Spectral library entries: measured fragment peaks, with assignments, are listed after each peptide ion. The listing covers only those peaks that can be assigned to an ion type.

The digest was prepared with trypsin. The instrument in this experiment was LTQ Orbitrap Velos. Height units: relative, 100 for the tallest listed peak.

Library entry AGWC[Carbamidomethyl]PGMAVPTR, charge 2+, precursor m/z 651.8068
-----
129.066/2 b2
133.043/7 Imm-C(cam)
155.082/2 internal PG
159.092/31 Imm-W
175.119/4 y1
244.109/4 internal GW
286.123/1 internal PGM
315.145/17 b3
319.122/2 internal WC[Carbamidomethyl]-CO
347.117/3 internal WC[Carbamidomethyl]
356.194/5 y3-NH3
357.160/4 internal PGMA
373.220/16 y3
404.138/2 internal GWC[Carbamidomethyl]
414.724/5 y8^2+
447.183/3 a4
456.227/4 internal PGMAV
472.288/4 y4
475.177/6 b4
485.734/2 y9-H2O^2+
494.739/5 y9^2+
543.326/8 y5
674.367/3 y6
731.387/10 y7
811.419/2 y8-NH3
828.441/100 y8
988.471/13 y9
-----
Estimated probability: 0.99